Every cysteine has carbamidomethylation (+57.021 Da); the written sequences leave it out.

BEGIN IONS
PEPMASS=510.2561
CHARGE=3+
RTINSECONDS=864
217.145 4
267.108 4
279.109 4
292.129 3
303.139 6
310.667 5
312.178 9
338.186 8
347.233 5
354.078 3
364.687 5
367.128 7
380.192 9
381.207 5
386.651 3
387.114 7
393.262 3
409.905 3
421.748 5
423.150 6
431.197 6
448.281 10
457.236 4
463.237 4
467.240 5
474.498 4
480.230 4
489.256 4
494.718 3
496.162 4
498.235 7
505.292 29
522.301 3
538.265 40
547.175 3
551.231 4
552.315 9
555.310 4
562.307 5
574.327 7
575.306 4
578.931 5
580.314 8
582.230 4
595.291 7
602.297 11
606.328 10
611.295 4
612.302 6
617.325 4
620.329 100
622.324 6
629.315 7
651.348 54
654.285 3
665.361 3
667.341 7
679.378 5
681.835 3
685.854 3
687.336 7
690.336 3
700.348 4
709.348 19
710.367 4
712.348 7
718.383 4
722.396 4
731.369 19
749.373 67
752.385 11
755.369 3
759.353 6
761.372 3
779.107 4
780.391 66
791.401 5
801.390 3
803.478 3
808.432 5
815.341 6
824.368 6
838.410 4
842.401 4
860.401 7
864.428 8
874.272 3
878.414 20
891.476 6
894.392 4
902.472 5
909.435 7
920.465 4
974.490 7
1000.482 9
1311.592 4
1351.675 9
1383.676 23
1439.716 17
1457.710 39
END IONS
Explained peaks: 267.108 [internal-HE], 310.667 [y6(2+)], 338.186 [internal-SIH], 347.233 [y3], 380.192 [internal-IHE], 431.197 [y8-17(2+)], 448.281 [y4], 538.265 [b5], 620.329 [y6], 651.348 [b6], 685.854 [y12(2+)], 731.369 [y7-18], 749.373 [y7], 780.391 [b7], 860.401 [y8-18], 878.414 [y8], 909.435 [b8], 1439.716 [y13-18], 1457.710 [y13]
Match: ASIHELEEN[Deamidated]GTISK 0.99
Mods: deamidation on N9 | Calculated monoisotopic mass: 1527.7417 Da | Bonds covered: 8 of 13 | Residues the ladder does not order: I3-E5, N9-G10, I12-K14

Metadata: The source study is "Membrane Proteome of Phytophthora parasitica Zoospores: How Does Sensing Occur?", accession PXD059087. Sample organism: Phytophthora nicotianae. The sample: material: zoospore flagella membrane fraction; time: zoospore stage; medium: V8 liquid medium, then 2% water agar for 7 days, zoospores released in water; extract: membrane-enriched (Mem-PER), SDS-PAGE gel band in-gel tryptic digest. For digestion, trypsin was used. The instrument in this experiment was timsTOF Pro.